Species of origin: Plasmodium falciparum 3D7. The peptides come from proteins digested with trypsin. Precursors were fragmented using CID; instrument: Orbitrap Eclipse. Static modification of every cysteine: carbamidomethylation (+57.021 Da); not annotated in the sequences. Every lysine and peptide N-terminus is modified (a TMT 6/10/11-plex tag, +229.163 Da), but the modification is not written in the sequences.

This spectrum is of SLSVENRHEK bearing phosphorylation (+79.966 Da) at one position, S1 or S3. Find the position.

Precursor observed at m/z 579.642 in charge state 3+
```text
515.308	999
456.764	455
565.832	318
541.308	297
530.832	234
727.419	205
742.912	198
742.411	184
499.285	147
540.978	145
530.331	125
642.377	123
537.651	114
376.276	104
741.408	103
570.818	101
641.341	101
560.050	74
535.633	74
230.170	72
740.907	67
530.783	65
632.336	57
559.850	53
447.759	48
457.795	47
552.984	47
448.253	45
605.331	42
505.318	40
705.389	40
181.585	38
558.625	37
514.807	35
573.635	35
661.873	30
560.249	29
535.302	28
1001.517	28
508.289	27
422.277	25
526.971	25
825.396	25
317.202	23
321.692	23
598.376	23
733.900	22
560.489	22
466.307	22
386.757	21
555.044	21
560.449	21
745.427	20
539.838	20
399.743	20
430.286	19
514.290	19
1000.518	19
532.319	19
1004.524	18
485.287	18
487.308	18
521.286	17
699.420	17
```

Modification at S3 explains b1+ at 317.202 and b2+ at 430.286; modification at S1 does not. The position is S3, as in SLS(ph)VENRHEK.

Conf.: firm, 99%
Ion assignments: intact tag at 230.170 | b1+ at 317.202 | y3++ at 321.692 | y1+ at 376.276 | y4++ at 399.743 | b2+ at 430.286 | y5-H2O++ at 447.759 | y5-NH3++ at 448.253 | y5++ at 456.764 | y2-H2O+ at 487.308 | b7-H3PO4++ at 499.285 | y2+ at 505.318 | y6++ at 521.286 | y7++ at 570.818 | precursor-H2O+++ at 573.635 | b4-H3PO4+ at 598.376 | y8-H3PO4++ at 605.331 | b9-H3PO4++ at 632.336 | y3+ at 642.377 | y9-H3PO4++ at 661.873 | b5-H3PO4+ at 727.419 | b5+ at 825.396